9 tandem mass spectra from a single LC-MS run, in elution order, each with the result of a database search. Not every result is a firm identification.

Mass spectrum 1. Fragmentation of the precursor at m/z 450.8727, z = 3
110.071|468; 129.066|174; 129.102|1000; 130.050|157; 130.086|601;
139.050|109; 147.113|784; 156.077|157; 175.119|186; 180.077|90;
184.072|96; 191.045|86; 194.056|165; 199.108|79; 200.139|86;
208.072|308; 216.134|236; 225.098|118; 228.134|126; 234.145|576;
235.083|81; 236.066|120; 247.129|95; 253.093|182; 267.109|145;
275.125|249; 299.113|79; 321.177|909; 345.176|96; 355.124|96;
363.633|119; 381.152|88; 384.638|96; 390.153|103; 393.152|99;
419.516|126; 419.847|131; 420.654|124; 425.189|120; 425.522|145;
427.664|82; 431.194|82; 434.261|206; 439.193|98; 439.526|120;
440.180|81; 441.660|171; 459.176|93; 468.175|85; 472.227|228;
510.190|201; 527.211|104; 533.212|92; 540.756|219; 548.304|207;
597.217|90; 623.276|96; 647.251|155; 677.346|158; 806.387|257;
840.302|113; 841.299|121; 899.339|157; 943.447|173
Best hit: (ac)-NNHHEENISSK (near certain, 99%)
Fragment assignments:
- 147.113: y1 +K
- 234.145: y2 +S
- 321.177: y3 +S
- 434.261: y4 +I
- 548.304: y5 +N
- 677.346: y6 +E
- 806.387: y7 +E
- 943.447: y8 +H
- 472.227: y8^2+
- 540.756: y9^2+ +H
- 459.176: b7^2+
- 129.102: y1-H2O
- 130.086: y1-NH3
- 216.134: y2-H2O
- 253.093: b2-H2O
- 390.153: b3-H2O
- 527.211: b4-H2O
- 393.152: b6-H2O^2+
- 899.339: b7-H2O
- 129.066: a1
- 200.139: internal NI-CO
- 228.134: internal NI
- 247.129: internal HH-CO
- 267.109: internal HE
- 275.125: internal HH
- 533.212: internal HHEE
- 110.071: imm. H

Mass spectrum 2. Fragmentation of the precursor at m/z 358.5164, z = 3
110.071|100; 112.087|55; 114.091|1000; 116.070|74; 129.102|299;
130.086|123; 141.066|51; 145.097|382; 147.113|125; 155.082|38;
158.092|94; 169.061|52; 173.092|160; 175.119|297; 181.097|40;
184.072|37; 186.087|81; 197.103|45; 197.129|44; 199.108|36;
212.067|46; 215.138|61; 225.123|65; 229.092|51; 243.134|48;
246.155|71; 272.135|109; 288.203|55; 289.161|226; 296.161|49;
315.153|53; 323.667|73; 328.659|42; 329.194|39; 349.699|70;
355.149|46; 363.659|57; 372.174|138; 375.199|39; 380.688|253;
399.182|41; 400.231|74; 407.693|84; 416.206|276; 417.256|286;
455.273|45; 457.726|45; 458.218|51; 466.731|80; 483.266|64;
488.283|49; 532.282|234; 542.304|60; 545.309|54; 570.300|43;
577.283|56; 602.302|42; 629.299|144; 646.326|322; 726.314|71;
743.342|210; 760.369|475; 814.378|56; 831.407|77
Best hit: (ac)-VTANNDKNR (near certain, 99%)
Fragment assignments:
- 175.119: y1 +R
- 289.161: y2 +N
- 417.256: y3 +K
- 532.282: y4 +D
- 646.326: y5 +N
- 323.667: y5^2+
- 760.369: y6 +N
- 380.688: y6^2+
- 831.407: y7 +A
- 416.206: y7^2+
- 466.731: y8^2+ +T
- 243.134: b2 +(ac)-VT
- 158.092: y1-NH3
- 272.135: y2-NH3
- 400.231: y3-NH3
- 629.299: y5-NH3
- 315.153: y5-NH3^2+
- 743.342: y6-NH3
- 372.174: y6-NH3^2+
- 814.378: y7-NH3
- 407.693: y7-NH3^2+
- 457.726: y8-H2O^2+
- 458.218: y8-NH3^2+
- 225.123: b2-H2O
- 296.161: b3-H2O
- 114.091: a1
- 215.138: a2
- 145.097: internal TA-CO
- 155.082: internal TA-H2O
- 173.092: internal TA
- 186.087: internal AN
- 229.092: internal NN
- 112.087: imm. R-NH3

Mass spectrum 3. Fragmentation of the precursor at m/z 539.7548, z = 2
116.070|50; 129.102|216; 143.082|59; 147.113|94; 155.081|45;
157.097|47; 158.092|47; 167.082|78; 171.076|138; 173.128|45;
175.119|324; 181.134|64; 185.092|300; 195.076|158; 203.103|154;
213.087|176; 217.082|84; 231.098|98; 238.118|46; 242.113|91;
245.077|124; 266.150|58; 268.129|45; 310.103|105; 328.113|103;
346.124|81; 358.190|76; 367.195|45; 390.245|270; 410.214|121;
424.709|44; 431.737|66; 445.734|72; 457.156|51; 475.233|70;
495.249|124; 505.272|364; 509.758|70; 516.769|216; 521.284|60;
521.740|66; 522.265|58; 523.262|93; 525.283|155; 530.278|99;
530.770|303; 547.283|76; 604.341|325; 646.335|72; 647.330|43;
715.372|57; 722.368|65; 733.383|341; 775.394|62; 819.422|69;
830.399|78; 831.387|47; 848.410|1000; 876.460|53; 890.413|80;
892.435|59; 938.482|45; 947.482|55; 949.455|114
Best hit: (ac)-STDEVDSKR (near certain, 99%)
Fragment assignments:
- 175.119: y1 +R
- 390.245: y3 +SK
- 505.272: y4 +D
- 604.341: y5 +V
- 733.383: y6 +E
- 367.195: y6^2+
- 848.410: y7 +D
- 424.709: y7^2+
- 949.455: y8 +T
- 475.233: y8^2+
- 231.098: b2 +(ac)-ST
- 346.124: b3 +D
- 158.092: y1-NH3
- 715.372: y6-H2O
- 358.190: y6-H2O^2+
- 830.399: y7-H2O
- 831.387: y7-NH3
- 213.087: b2-H2O
- 328.113: b3-H2O
- 457.156: b4-H2O
- 203.103: a2
- 217.082: internal TD
- 245.077: internal DE

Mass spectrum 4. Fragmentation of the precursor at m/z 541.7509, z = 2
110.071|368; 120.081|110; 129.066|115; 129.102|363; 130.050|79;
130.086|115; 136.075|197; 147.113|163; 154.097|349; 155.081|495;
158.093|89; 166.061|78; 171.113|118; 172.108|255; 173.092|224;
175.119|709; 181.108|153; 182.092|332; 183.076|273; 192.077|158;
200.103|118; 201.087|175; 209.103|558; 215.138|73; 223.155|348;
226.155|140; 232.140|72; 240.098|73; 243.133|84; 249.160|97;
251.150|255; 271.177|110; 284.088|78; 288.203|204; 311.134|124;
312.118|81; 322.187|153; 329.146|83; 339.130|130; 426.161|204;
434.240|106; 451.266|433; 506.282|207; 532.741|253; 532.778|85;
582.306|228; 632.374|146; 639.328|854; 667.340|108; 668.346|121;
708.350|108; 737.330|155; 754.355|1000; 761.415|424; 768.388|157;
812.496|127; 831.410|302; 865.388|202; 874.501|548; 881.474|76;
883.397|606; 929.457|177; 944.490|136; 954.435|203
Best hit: QAEN(deam)GMYIR (near certain, 99%)
Fragment assignments:
- 175.119: y1 +R
- 288.203: y2 +I
- 451.266: y3 +Y
- 582.306: y4 +M
- 639.328: y5 +G
- 754.355: y6 +N(deam)
- 883.397: y7 +E
- 954.435: y8 +A
- 200.103: b2 +QA
- 329.146: b3 +E
- 158.093: y1-NH3
- 271.177: y2-NH3
- 434.240: y3-NH3
- 737.330: y6-NH3
- 865.388: y7-H2O
- 182.092: b2-H2O
- 183.076: b2-NH3
- 311.134: b3-H2O
- 312.118: b3-NH3
- 426.161: b4-H2O
- 172.108: a2
- 532.741: prec-H2O^2+
- 173.092: internal AE-CO
- 201.087: internal AE
- 136.075: imm. Y

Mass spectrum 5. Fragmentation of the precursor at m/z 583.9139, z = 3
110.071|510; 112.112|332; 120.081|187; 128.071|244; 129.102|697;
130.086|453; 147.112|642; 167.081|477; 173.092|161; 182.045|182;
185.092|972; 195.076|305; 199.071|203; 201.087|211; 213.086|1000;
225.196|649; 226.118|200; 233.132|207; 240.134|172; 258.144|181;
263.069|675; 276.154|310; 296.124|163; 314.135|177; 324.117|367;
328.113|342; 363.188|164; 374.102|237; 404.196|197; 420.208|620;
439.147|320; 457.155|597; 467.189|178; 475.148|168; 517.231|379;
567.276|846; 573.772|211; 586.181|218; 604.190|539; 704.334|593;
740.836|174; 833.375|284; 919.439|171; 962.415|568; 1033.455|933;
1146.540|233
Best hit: (ac)-EGEDMIAEEHFGSEK (near certain, 99%)
Fragment assignments:
- 147.112: y1 +K
- 276.154: y2 +E
- 363.188: y3 +S
- 420.208: y4 +G
- 567.276: y5 +F
- 704.334: y6 +H
- 833.375: y7 +E
- 962.415: y8 +E
- 1033.455: y9 +A
- 517.231: y9^2+
- 1146.540: y10 +I
- 573.772: y10^2+
- 604.190: b5
- 129.102: y1-H2O
- 130.086: y1-NH3
- 258.144: y2-H2O
- 173.092: y3-H2O^2+
- 586.181: b5-H2O
- 201.087: a2
- 467.189: internal AEEH
- 110.071: imm. H
- 120.081: imm. F

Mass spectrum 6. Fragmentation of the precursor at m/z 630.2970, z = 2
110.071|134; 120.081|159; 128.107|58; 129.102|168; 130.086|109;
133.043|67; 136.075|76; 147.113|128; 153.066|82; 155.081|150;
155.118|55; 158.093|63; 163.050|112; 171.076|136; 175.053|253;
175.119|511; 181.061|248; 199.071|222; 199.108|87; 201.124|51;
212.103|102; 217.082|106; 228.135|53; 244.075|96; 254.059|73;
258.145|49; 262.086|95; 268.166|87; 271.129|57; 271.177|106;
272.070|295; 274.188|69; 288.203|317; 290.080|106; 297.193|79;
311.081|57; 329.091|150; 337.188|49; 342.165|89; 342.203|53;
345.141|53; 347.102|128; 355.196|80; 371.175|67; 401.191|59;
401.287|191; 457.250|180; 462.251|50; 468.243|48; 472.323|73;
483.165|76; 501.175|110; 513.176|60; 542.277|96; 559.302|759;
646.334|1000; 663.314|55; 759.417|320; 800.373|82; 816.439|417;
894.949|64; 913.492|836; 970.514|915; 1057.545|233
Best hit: (ac)-C(cam)SGPGLSPGMVR (near certain, 99%)
Fragment assignments:
- 175.119: y1 +R
- 274.188: y2 +V
- 462.251: y4 +GM
- 559.302: y5 +P
- 646.334: y6 +S
- 759.417: y7 +L
- 816.439: y8 +G
- 913.492: y9 +P
- 457.250: y9^2+
- 970.514: y10 +G
- 1057.545: y11 +S
- 290.080: b2 +(ac)-C(cam)S
- 347.102: b3 +G
- 501.175: b5 +PG
- 158.093: y1-NH3
- 542.277: y5-NH3
- 272.070: b2-H2O
- 329.091: b3-H2O
- 483.165: b5-H2O
- 175.053: a1
- 262.086: a2
- 155.081: internal GP
- 201.124: internal LS
- 212.103: internal GPG
- 258.145: internal GLS
- 268.166: internal PGL
- 355.196: internal PGLS
- 133.043: imm. C(cam)

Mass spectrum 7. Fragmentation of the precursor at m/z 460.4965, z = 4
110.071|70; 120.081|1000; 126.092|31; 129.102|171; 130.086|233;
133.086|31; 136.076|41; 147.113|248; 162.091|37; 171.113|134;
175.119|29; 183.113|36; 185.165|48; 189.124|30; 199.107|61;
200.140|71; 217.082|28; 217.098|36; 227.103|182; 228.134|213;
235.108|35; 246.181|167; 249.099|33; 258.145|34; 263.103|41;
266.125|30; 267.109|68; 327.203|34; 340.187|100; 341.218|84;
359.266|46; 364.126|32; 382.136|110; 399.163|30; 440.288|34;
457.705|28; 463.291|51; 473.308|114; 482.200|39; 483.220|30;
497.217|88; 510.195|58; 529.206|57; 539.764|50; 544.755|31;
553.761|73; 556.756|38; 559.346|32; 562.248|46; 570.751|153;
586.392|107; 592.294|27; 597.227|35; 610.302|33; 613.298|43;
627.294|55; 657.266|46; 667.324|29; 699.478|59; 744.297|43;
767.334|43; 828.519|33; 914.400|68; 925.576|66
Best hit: FDEHQSK(ac)PEILNLVK (toss-up, 50%); alternatively (ac)-FDEHQSKPEILNLVK (toss-up, 45%)
Same sequence; the site is what is uncertain.
Fragment assignments (first sequence):
- 147.113: y1 +K
- 246.181: y2 +V
- 359.266: y3 +L
- 473.308: y4 +N
- 586.392: y5 +L
- 699.478: y6 +I
- 828.519: y7 +E
- 925.576: y8 +P
- 463.291: y8^2+
- 263.103: b2 +FD
- 529.206: b4 +EH
- 657.266: b5 +Q
- 744.297: b6 +S
- 914.400: b7 +K(ac)
- 457.705: b7^2+
- 570.751: b9^2+ +PE
- 627.294: b10^2+ +I
- 129.102: y1-H2O
- 130.086: y1-NH3
- 235.108: a2
- 199.107: internal PE-CO
- 200.140: internal LN-CO
- 227.103: internal PE
- 228.134: internal LN
- 249.099: internal EH-H2O
- 258.145: internal SK(ac)
- 266.125: internal HQ
- 267.109: internal EH
- 327.203: internal NLV
- 340.187: internal PEI
- 341.218: internal ILN
- 364.126: internal DEH-H2O
- 382.136: internal DEH
- 440.288: internal LNLV
- 482.200: internal EHQS
- 510.195: internal DEHQ
- 110.071: imm. H
- 120.081: imm. F
- 126.092: imm. K(ac)-NH3

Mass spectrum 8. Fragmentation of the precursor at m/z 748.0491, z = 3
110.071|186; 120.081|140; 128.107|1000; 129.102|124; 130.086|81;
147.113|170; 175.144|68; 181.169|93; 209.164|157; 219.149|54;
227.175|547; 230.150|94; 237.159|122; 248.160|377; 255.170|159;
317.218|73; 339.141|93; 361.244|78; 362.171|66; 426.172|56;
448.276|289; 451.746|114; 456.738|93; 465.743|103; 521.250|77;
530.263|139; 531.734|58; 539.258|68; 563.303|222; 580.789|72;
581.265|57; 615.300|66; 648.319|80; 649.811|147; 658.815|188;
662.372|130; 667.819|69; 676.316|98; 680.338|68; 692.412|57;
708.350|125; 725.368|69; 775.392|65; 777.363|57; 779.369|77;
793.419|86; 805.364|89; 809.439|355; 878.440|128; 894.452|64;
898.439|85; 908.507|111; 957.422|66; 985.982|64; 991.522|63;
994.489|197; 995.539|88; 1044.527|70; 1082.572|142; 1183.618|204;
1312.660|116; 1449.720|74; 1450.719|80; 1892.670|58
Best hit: (ac)-LVSNHSLHETSSVFVDSLTK (near certain, 99%)
Fragment assignments:
- 147.113: y1 +K
- 248.160: y2 +T
- 361.244: y3 +L
- 448.276: y4 +S
- 563.303: y5 +D
- 662.372: y6 +V
- 809.439: y7 +F
- 908.507: y8 +V
- 995.539: y9 +S
- 1082.572: y10 +S
- 1183.618: y11 +T
- 1312.660: y12 +E
- 1449.720: y13 +H
- 725.368: y13^2+
- 994.489: y18^2+
- 255.170: b2 +(ac)-LV
- 680.338: b6
- 793.419: b7 +L
- 465.743: b8^2+ +H
- 530.263: b9^2+ +E
- 580.789: b10^2+ +T
- 667.819: b12^2+ +SS
- 129.102: y1-H2O
- 130.086: y1-NH3
- 230.150: y2-H2O
- 648.319: y12-NH3^2+
- 985.982: y18-NH3^2+
- 237.159: b2-H2O
- 456.738: b8-H2O^2+
- 615.300: b11-H2O^2+
- 658.815: b12-H2O^2+
- 708.350: b13-H2O^2+
- 128.107: a1
- 227.175: a2
- 339.141: internal SNH
- 362.171: internal FVD
- 426.172: internal SNHS
- 110.071: imm. H
- 120.081: imm. F
- 1450.719: y13 isotope

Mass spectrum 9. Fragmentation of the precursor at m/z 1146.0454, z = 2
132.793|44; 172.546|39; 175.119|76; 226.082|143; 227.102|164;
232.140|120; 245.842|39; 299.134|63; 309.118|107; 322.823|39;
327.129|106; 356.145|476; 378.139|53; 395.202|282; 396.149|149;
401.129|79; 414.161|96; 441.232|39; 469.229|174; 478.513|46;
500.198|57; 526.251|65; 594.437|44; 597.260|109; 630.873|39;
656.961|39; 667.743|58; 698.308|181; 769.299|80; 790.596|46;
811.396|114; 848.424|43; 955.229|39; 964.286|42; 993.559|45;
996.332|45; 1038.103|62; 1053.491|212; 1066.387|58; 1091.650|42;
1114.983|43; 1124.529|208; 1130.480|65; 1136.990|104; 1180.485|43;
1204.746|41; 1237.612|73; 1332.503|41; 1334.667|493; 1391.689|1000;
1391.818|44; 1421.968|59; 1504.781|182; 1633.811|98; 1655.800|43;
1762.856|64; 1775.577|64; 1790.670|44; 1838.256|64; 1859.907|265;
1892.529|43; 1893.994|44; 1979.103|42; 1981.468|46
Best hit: (ac)-SNTSPEELGPLANQLTSDYGR (near certain, 99%)
Fragment assignments:
- 175.119: y1 +R
- 232.140: y2 +G
- 395.202: y3 +Y
- 597.260: y5 +SD
- 698.308: y6 +T
- 811.396: y7 +L
- 1053.491: y9 +NQ
- 1124.529: y10 +A
- 1237.612: y11 +L
- 1334.667: y12 +P
- 1391.689: y13 +G
- 1504.781: y14 +L
- 1633.811: y15 +E
- 1762.856: y16 +E
- 1859.907: y17 +P
- 226.082: b2-H2O
- 327.129: b3-H2O
- 414.161: b4-H2O
- 769.299: b7-H2O
- 227.102: internal PE
- 356.145: internal PEE
- 469.229: internal PEEL
- 526.251: internal PEELG

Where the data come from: The sample was sourced from Homo sapiens. Sample details: clinical group: histologically normal; time: adult; material: testis; extract: SDS-PAGE gel protein fractionation; method: gel fractionation, LTQ Orbitrap Elite; fraction: 04. The digesting enzyme was trypsin. Peptides were fragmented with HCD.